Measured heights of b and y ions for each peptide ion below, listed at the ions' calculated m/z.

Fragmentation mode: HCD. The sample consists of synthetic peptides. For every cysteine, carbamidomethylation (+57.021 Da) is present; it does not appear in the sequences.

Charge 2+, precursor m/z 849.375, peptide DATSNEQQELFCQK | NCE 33
147.113 | 15 <y1>; 187.071 | 36 <b2>; 275.171 | 23 <y2>; 288.119 | 24 <b3>; 375.151 | 2 <b4>; 435.202 | 100 <y3>;
489.194 | 2 <b5>; 582.270 | 81 <y4>; 618.237 | 13 <b6>; 695.354 | 40 <y5>; 746.295 | 3 <b7>; 824.397 | 33 <y6>;
874.354 | 3 <b8>; 952.456 | 22 <y7>; 1003.396 | 3 <b9>; 1080.514 | 18 <y8>; 1116.480 | 2 <b10>; 1209.557 | 15 <y9>;
1323.600 | 12 <y10>; 1410.632 | 10 <y11>; 1511.679 | 1 <y12>

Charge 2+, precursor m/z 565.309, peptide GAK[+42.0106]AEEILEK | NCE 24
129.066 | 6 <b2>; 147.113 | 8 <y1>; 276.155 | 9 <y2>; 299.171 | 69 <b3>; 370.208 | 13 <b4>; 371.193 | 1 <b7^2>;
389.239 | 11 <y3>; 499.251 | 4 <b5>; 501.279 | 96 <y8^2>; 502.324 | 6 <y4>; 536.798 | 8 <y9^2>; 628.294 | 3 <b6>;
631.366 | 10 <y5>; 741.378 | 5 <b7>; 760.409 | 36 <y6>; 831.446 | 100 <y7>; 854.462 | 4 <b8>; 983.504 | 3 <b9>;
1001.551 | 13 <y8>

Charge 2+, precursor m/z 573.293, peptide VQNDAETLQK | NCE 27
147.113 | 6 <y1>; 228.134 | 50 <b2>; 275.171 | 6 <y2>; 342.177 | 4 <b3>; 388.255 | 4 <y3>; 457.204 | 3 <b4>;
489.303 | 10 <y4>; 523.759 | 16 <y9^2>; 618.346 | 8 <y5>; 689.383 | 13 <y6>; 804.410 | 14 <y7>; 918.453 | 100 <y8>;
1046.511 | 4 <y9>

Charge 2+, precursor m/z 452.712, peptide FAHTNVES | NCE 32
106.050 | 96 <y1>; 219.113 | 3 <b2>; 235.092 | 5 <y2>; 286.135 | 8 <b5^2>; 335.669 | 2 <b6^2>; 356.172 | 48 <b3>;
457.219 | 24 <b4>; 571.262 | 100 <b5>; 670.331 | 83 <b6>; 799.373 | 12 <b7>

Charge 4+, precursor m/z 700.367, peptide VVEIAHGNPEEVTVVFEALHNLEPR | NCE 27
175.119 | 3 <y1>; 199.144 | 52 <b2>; 272.172 | 47 <y2>; 328.187 | 11 <b3>; 383.204 | 7 <y6^2>; 401.214 | 8 <y3>;
410.719 | 5 <b8^2>; 439.746 | 3 <y7^2>; 441.271 | 3 <b4>; 459.246 | 4 <b9^2>; 475.264 | 7 <y8^2>; 508.944 | 1 <y13^3>;
514.298 | 4 <y4>; 523.767 | 17 <b10^2>; 539.786 | 11 <y9^2>; 588.288 | 39 <b11^2>; 613.320 | 45 <y10^2>; 628.341 | 16 <y5>;
637.822 | 9 <b12^2>; 649.367 | 3 <b6>; 660.346 | 23 <y17^3>; 662.854 | 96 <y11^2>; 688.346 | 16 <b13^2>; 706.388 | 3 <b7>;
712.388 | 56 <y12^2>; 737.880 | 1 <b14^2>; 762.912 | 93 <y13^2>; 763.054 | 8 <y20^3>; 765.400 | 21 <y6>; 786.733 | 11 <y21^3>;
787.415 | 13 <b15^2>; 812.446 | 37 <y14^2>; 820.431 | 52 <b8>; 824.427 | 12 <y22^3>; 867.442 | 100 <y23^3>; 876.968 | 41 <y15^2>;
878.484 | 13 <y7>; 900.464 | 20 <y24^3>; 941.489 | 3 <y16^2>; 949.521 | 8 <y8>; 990.015 | 9 <y17^2>; 1046.526 | 11 <b10>;
1047.037 | 1 <y18^2>; 1075.547 | 8 <y19^2>; 1078.564 | 8 <y9>; 1144.077 | 3 <y20^2>; 1175.569 | 27 <b11>; 1225.632 | 9 <y10>;
1274.638 | 7 <b12>; 1324.701 | 4 <y11>; 1375.685 | 3 <b13>

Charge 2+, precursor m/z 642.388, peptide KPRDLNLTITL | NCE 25
132.102 | 3 <y1>; 233.150 | 48 <y2>; 346.234 | 6 <y3>; 419.251 | 7 <b7^2>; 447.281 | 3 <y4>; 469.775 | 55 <b8^2>;
497.283 | 2 <b4>; 526.317 | 100 <b9^2>; 576.840 | 86 <b10^2>; 610.367 | 2 <b5>; 724.410 | 4 <b6>; 837.494 | 11 <b7>;
938.542 | 20 <b8>; 1051.626 | 35 <b9>; 1152.674 | 1 <b10>; 1155.673 | 3 <y10>

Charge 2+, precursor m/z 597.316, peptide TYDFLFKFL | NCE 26
132.102 | 18 <y1>; 265.118 | 38 <b2>; 279.170 | 27 <y2>; 380.145 | 47 <b3>; 407.265 | 25 <y3>; 527.214 | 10 <b4>;
554.334 | 38 <y4>; 640.298 | 8 <b5>; 667.418 | 20 <y5>; 787.366 | 8 <b6>; 814.486 | 32 <y6>; 915.461 | 7 <b7>;
929.513 | 100 <y7>; 1062.530 | 22 <b8>; 1092.576 | 5 <y8>